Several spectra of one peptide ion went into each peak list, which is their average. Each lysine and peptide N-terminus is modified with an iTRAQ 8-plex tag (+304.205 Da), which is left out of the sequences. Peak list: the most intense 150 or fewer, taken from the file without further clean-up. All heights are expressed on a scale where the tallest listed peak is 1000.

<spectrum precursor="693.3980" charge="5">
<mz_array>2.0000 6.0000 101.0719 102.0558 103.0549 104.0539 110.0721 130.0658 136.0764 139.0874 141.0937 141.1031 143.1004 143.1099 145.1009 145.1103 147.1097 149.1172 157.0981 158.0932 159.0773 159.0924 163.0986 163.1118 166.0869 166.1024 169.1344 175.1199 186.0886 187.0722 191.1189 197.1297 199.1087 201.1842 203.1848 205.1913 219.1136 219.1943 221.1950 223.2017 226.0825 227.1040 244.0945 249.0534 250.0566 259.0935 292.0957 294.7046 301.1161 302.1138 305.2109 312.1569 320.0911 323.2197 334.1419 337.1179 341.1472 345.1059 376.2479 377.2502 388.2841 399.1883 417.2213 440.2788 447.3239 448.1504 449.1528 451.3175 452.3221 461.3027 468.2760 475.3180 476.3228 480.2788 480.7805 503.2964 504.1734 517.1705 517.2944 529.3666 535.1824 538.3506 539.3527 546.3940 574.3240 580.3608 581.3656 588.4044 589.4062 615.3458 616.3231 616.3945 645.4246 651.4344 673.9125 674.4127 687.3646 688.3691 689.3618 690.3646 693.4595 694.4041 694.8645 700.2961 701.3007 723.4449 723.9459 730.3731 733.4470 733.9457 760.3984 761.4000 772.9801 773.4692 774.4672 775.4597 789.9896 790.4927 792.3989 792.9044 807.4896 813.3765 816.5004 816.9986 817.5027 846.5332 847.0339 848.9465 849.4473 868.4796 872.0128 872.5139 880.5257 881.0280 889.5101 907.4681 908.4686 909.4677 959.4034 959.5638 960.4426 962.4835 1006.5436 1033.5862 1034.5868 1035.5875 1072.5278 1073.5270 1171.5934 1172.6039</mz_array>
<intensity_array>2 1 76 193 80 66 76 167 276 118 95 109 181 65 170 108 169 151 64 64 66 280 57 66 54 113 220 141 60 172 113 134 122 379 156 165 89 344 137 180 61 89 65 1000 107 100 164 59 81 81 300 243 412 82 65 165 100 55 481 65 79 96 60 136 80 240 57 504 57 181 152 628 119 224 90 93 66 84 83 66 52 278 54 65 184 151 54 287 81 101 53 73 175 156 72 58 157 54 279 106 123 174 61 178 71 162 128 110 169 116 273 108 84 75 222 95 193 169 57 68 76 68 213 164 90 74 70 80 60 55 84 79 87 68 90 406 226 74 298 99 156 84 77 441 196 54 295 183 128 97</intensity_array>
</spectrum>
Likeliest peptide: AVLGENAPVDSWDLILKPENLEK (firm)
Chemical formula: C136[13C]21H256N37[15N]3O46; Calculated mass: 3461.9538 Da; Intensity explained: 29%; Source protein: Putrescine-binding periplasmic protein PotF (potF, P31133); Residues: 149-171; Organism: Escherichia coli; Order taken from the database: N6-L14, P18-E19, N20-L21
Assignments: b2 (475.3180), y1 (451.3175), b1 (376.2479), y6 (1033.5862), tag ion (305.2109), b3 (588.4044), Imm-W (159.0924), int. PVD (312.1569), b5 (774.4672), y6 isotope (1034.5868), Imm-E (102.0558), y8++ (789.9896), int. PVDSWD (700.2961), b4 (645.4246), y7++ (733.4470), y8++ isotope (790.4927), y2 (580.3608), b2 isotope (476.3228), y7++ isotope (733.9457), int. PEN (341.1472), int. PVDS (399.1883), b5 isotope (775.4597), y6++ (517.2944), int. GEN (301.1161), b3 isotope (589.4062), a2 (447.3239), y4 (807.4896), y9++ (846.5332), int. PVDSWD isotope (701.3007), y9++ isotope (847.0339), int. DSWD (504.1734), b1 isotope (377.2502), y1 isotope (452.3221), y6 2nd isotope (1035.5875), y2 isotope (581.3656)

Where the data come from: The sample was taken from Escherichia coli. Fragmentation by HCD.